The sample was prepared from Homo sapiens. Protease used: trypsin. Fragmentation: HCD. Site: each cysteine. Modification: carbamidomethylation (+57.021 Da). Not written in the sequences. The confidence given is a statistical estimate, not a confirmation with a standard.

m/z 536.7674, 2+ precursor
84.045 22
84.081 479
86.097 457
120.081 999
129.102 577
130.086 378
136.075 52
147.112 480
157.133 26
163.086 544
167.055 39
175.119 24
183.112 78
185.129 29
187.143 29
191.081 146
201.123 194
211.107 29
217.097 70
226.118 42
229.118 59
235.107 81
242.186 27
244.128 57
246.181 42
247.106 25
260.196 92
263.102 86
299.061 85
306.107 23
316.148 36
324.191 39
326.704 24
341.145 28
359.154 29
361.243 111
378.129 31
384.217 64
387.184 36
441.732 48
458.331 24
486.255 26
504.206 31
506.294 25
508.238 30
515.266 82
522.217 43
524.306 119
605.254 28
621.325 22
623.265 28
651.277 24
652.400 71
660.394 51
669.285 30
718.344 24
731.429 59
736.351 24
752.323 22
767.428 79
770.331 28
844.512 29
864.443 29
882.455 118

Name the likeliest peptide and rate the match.
[+43.0058]-FDDKYTLK (prob. 99%)

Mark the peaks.
84.081 (immonium K-NH3) | 86.097 (immonium L/I) | 120.081 (immonium F) | 129.102 (y(1)-H2O+) | 130.086 (y(1)-NH3+) | 136.075 (immonium Y) | 147.112 (y(1)+) | 163.086 (a(1)+) | 191.081 (b(1)+) | 242.186 (y(2)-H2O+) | 244.128 (DK internal) | 260.196 (y(2)+) | 306.107 (b(2)+) | 326.704 (y(5)++) | 359.154 (DDK internal) | 361.243 (y(3)+) | 384.217 (y(6)++) | 441.732 (y(7)++) | 506.294 (y(4)-H2O+) | 508.238 (DKYT internal) | 522.217 (DDKY internal) | 524.306 (y(4)+) | 652.400 (y(5)+) | 767.428 (y(6)+) | 864.443 (y(7)-H2O+) | 882.455 (y(7)+)